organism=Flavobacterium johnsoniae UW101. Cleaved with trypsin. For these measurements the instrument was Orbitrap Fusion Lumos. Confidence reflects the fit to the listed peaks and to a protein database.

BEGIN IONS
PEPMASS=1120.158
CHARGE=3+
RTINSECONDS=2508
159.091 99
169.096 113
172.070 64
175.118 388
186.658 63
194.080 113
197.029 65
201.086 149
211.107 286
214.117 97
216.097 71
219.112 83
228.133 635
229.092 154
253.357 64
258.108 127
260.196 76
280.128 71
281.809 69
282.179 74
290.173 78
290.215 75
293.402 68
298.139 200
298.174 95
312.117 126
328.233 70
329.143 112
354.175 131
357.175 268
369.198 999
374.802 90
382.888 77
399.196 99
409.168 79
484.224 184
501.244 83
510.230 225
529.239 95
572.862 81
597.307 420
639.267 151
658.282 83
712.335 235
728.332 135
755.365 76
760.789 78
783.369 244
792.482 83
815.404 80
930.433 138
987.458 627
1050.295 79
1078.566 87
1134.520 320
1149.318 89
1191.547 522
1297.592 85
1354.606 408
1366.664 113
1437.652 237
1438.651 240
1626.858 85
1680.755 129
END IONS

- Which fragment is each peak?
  {"159.09": "imm W", "169.10": "internal PA", "172.07": "internal GN", "175.12": "y1", "201.09": "internal EA", "211.11": "b2-17", "214.12": "internal NV", "216.10": "internal SQ", "219.11": "internal FA", "228.13": "b2", "229.09": "internal GGN", "258.11": "internal QE", "280.13": "internal AEP-18", "298.14": "internal AEP", "329.14": "internal QEA", "357.18": "b3", "369.20": "y3", "484.22": "y4", "597.31": "y5", "639.27": "b7-17", "712.34": "y6", "755.37": "b8", "783.37": "y7", "930.43": "y8", "987.46": "y9", "1134.52": "y10", "1191.55": "y11", "1354.61": "y12", "1437.65": "y13-64", "1438.65": "y13-64 iso1", "1680.76": "y15-64"}

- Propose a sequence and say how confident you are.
  VQEAGGNVFAEPAESQGWM(ox)YGFGFADLDGHR - 0.99

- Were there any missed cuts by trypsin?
  None.

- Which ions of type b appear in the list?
  b2, b3 and b8.

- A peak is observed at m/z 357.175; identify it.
  m/z: 357.175 | Ion: b3 | Description: the first 3 residues (VQE), charge 1+

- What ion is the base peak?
  m/z 369.198 is y3: the last 3 residues (GHR), charge 1+.